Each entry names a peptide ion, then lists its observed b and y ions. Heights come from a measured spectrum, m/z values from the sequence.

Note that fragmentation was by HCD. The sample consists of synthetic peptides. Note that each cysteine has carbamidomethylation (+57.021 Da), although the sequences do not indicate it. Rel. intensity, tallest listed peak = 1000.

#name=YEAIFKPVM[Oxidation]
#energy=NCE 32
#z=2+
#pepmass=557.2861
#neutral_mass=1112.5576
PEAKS
166.05[179] <y1>
265.12[1000] <y2>
293.11[769] <b2>
319.17[9] <y5 2+>
362.17[874] <y3>
364.15[368] <b3>
375.71[9] <y6 2+>
477.23[12] <b4>
490.27[226] <y4>
637.34[443] <y5>
750.42[169] <y6>
821.46[561] <y7>
948.52[9] <b8>
950.50[84] <y8>

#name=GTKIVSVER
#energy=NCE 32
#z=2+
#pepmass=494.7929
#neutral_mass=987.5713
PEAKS
159.08[30] <b2>
175.12[122] <y1>
287.17[78] <b3>
304.16[16] <y2>
400.26[194] <b4>
403.23[39] <y3>
407.74[9] <b8 2+>
415.76[147] <y7 2+>
466.28[17] <y8 2+>
490.26[338] <y4>
499.32[25] <b5>
589.33[1000] <y5>
702.41[693] <y6>
830.51[99] <y7>

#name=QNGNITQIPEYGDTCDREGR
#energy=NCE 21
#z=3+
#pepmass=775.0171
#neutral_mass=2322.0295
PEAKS
232.14[14] <y2>
243.11[91] <b2>
259.15[27] <y4 2+>
300.13[23] <b3>
414.17[32] <b4>
447.20[40] <y7 2+>
517.28[8] <y4>
527.26[69] <b5>
533.22[22] <y9 2+>
614.75[35] <y10 2+>
628.30[22] <b6>
679.28[13] <y11 2+>
727.80[1000] <y12 2+>
756.36[50] <b7>
784.34[330] <y13 2+>
848.37[225] <y14 2+>
869.45[30] <b8>
893.39[8] <y7>
898.90[771] <y15 2+>
955.44[113] <y16 2+>
1012.46[38] <y17 2+>
1040.97[163] <y18 2+>
1097.99[30] <y19 2+>

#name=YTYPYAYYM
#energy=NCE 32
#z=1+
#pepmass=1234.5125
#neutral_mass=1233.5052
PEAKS
265.12[783] <b2>
313.12[995] <y2>
428.18[546] <b3>
476.18[204] <y3>
525.23[485] <b4>
759.33[591] <b6>
807.34[1000] <y6>
970.40[273] <y7>

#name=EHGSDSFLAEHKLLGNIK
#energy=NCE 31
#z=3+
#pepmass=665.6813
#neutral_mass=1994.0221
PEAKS
147.11[354] <y1>
260.20[143] <y2>
267.11[1000] <b2>
324.13[134] <b3>
374.24[47] <y3>
380.65[17] <b7 2+>
393.27[19] <y7 2+>
411.16[29] <b4>
431.26[246] <y4>
437.19[27] <b8 2+>
461.80[381] <y8 2+>
526.19[36] <b5>
526.32[66] <y9 2+>
544.35[208] <y5>
561.84[133] <y10 2+>
613.22[43] <b6>
618.38[115] <y11 2+>
657.43[400] <y6>
669.81[21] <b12 2+>
691.91[39] <y12 2+>
726.35[31] <b13 2+>
735.43[183] <y13 2+>
760.29[109] <b7>
782.89[27] <b14 2+>
785.52[282] <y7>
792.94[99] <y14 2+>
836.46[147] <y15 2+>
864.97[994] <y16 2+>
868.42[52] <b16 2+>
873.37[80] <b8>
922.58[170] <y8>
924.97[33] <b17 2+>
933.50[14] <y17 2+>
944.41[88] <b9>
1051.63[86] <y9>
1073.45[76] <b10>
1122.66[140] <y10>
1235.75[40] <y11>

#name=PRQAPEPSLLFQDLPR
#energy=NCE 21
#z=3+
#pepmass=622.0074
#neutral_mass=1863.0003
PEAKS
175.12[53] <y1>
272.17[226] <y2>
314.67[26] <y5 2+>
340.18[85] <b6 2+>
385.26[82] <y3>
388.21[171] <y6 2+>
388.71[136] <b7 2+>
432.22[142] <b8 2+>
444.75[119] <y7 2+>
453.26[42] <b4>
488.76[429] <b9 2+>
500.28[223] <y4>
501.29[133] <y8 2+>
545.31[1000] <b10 2+>
593.33[337] <y10 2+>
618.84[243] <b11 2+>
628.34[339] <y5>
679.35[230] <b6>
682.87[137] <b12 2+>
740.38[152] <b13 2+>
775.41[636] <y6>
776.40[206] <b7>
796.93[210] <b14 2+>
845.45[61] <b15 2+>
863.44[63] <b8>
888.49[263] <y7>
976.52[160] <b9>
1001.58[45] <y8>
1089.61[133] <b10>
1236.67[32] <b11>

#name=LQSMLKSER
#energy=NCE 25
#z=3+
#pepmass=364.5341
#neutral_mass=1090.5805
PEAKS
175.12[112] <y1>
196.10[5] <y3 2+>
242.15[113] <b2>
260.15[46] <y4 2+>
304.16[38] <y2>
316.69[153] <y5 2+>
329.18[24] <b3>
382.21[104] <y6 2+>
391.19[438] <y3>
425.73[1000] <y7 2+>
460.22[13] <b4>
489.76[411] <y8 2+>
519.29[406] <y4>
632.37[293] <y5>
763.41[71] <y6>
850.45[27] <y7>

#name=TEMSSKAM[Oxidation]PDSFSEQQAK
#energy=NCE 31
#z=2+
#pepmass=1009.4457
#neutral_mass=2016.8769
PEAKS
218.15[97] <y2>
231.10[397] <b2>
346.21[76] <y3>
362.14[82] <b3>
474.27[130] <y4>
536.20[74] <b5>
690.34[110] <y6>
735.33[407] <b7>
828.88[132] <y15 2+>
837.41[97] <y7>
882.37[497] <b8>
894.40[251] <y16 2+>
924.44[409] <y8>
1136.52[1000] <y10>
1354.59[220] <y12>

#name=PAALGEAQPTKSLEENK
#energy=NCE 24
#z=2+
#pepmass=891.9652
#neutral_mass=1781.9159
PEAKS
147.11[50] <y1>
169.10[109] <b2>
240.13[438] <b3>
261.16[305] <y2>
353.22[272] <b4>
390.20[175] <y3>
410.24[100] <b5>
519.24[120] <y4>
539.28[282] <b6>
610.32[233] <b7>
632.33[68] <y5>
715.86[107] <y13 2+>
719.36[228] <y6>
738.38[650] <b8>
761.89[43] <b15 2+>
772.40[170] <y14 2+>
807.92[345] <y15 2+>
818.91[206] <b16 2+>
843.44[57] <y16 2+>
847.45[77] <y7>
1045.55[1000] <y9>
1064.57[91] <b11>
1151.61[58] <b12>
1173.61[174] <y10>
1244.65[269] <y11>
1264.69[65] <b13>
1373.69[76] <y12>
1393.73[171] <b14>
1430.71[306] <y13>
1522.77[208] <b15>
1543.80[51] <y14>

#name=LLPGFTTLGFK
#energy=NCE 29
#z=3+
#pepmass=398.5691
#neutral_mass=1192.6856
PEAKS
147.11[875] <y1>
227.18[1000] <b2>
294.18[328] <y2>
351.20[693] <y3>
464.29[220] <y4>
484.27[238] <y9 2+>
565.33[237] <y5>
870.47[238] <y8>

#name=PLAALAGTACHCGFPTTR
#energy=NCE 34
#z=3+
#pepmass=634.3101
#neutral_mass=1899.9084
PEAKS
175.12[477] <y1>
211.14[1000] <b2>
276.17[115] <y2>
282.18[746] <b3>
353.22[412] <b4>
466.30[88] <b5>
474.27[616] <y4>
488.23[187] <y8 2+>
568.24[123] <y9 2+>
603.76[97] <y10 2+>
621.34[73] <y5>
654.28[162] <y11 2+>
678.36[458] <y6>
682.80[409] <y12 2+>
718.31[546] <y13 2+>
774.86[279] <y14 2+>
810.37[245] <y15 2+>
838.39[491] <y7>
845.89[459] <y16 2+>
902.44[150] <y17 2+>
975.45[344] <y8>
1135.48[219] <y9>
1206.51[155] <y10>
1307.56[72] <y11>
1364.58[214] <y12>

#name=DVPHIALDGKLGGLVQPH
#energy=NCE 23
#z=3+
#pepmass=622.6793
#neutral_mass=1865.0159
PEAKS
156.08[211] <y1>
215.10[344] <b2>
253.13[940] <y2>
312.16[50] <b3>
381.19[120] <y3>
410.74[156] <y8 2+>
449.21[173] <b4>
474.78[41] <y9 2+>
480.26[143] <y4>
503.30[1000] <y10 2+>
523.79[135] <b10 2+>
560.81[104] <y11 2+>
562.30[273] <b5>
580.33[491] <b11 2+>
593.34[64] <y5>
608.84[153] <b12 2+>
617.35[472] <y12 2+>
633.34[103] <b6>
637.35[36] <b13 2+>
650.36[161] <y6>
652.87[667] <y13 2+>
693.89[93] <b14 2+>
707.38[510] <y7>
709.41[376] <y14 2+>
743.42[76] <b15 2+>
746.42[74] <b7>
777.94[179] <y15 2+>
807.45[234] <b16 2+>
820.47[211] <y8>
826.47[628] <y16 2+>
861.45[242] <b8>
918.47[75] <b9>
1046.56[76] <b10>

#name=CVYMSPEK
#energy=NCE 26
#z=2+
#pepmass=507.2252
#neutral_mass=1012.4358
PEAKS
147.11[47] <y1>
260.11[289] <b2>
373.21[151] <y3>
377.68[9] <y6 2+>
423.17[76] <b3>
460.24[162] <y4>
591.28[162] <y5>
754.34[1000] <y6>
853.41[64] <y7>

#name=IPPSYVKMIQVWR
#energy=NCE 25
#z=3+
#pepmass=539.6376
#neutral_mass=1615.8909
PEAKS
175.12[10] <y1>
211.14[151] <b2>
308.20[3] <b3>
351.21[4] <y5 2+>
361.20[10] <y2>
416.73[5] <y6 2+>
458.75[8] <b8 2+>
460.27[14] <y3>
480.78[4] <y7 2+>
530.31[4] <y8 2+>
588.33[32] <y4>
611.84[25] <y9 2+>
655.36[45] <y10 2+>
657.36[8] <b6>
701.41[26] <y5>
703.88[1000] <y11 2+>
752.41[148] <y12 2+>
832.45[31] <y6>
960.54[22] <y7>
1059.61[7] <y8>